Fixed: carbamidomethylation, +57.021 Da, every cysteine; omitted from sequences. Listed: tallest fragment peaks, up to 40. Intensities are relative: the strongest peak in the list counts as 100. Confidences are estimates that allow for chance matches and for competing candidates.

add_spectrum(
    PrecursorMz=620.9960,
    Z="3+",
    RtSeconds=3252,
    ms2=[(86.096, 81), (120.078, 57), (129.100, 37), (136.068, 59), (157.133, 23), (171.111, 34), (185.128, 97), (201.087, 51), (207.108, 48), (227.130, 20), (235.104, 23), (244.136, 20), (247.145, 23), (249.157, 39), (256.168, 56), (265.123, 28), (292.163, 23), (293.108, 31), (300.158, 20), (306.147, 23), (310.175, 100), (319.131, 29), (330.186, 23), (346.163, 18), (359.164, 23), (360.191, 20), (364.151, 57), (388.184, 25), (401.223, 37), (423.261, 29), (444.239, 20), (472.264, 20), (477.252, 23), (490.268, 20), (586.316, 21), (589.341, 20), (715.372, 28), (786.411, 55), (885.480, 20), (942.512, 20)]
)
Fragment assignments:
ion	m/z
imm. L/I	86.096
imm. F	120.078
y1-H2O	129.100
a2	157.133
AV internal	171.111
b2	185.128
AE internal	201.087
VGS internal	244.136
FV internal	247.145
b3	256.168
y2-H2O	292.163
VAE internal	300.158
y2	310.175
AEY internal	364.151
y3	423.261
y4	586.316
b6	589.341
y5	715.372
y6	786.411
y7	885.480
y8	942.512
Best hit: IAAVSFVGSSGVAEYIYK
Confidence: 99%
PTMs: none; Monoisotopic mass: 1859.9669 Da; Precursor error: -0.4 ppm; Intensity explained: 62%; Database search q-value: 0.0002; Precursor neutral mass: 1859.966 Da

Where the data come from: Digest: trypsin.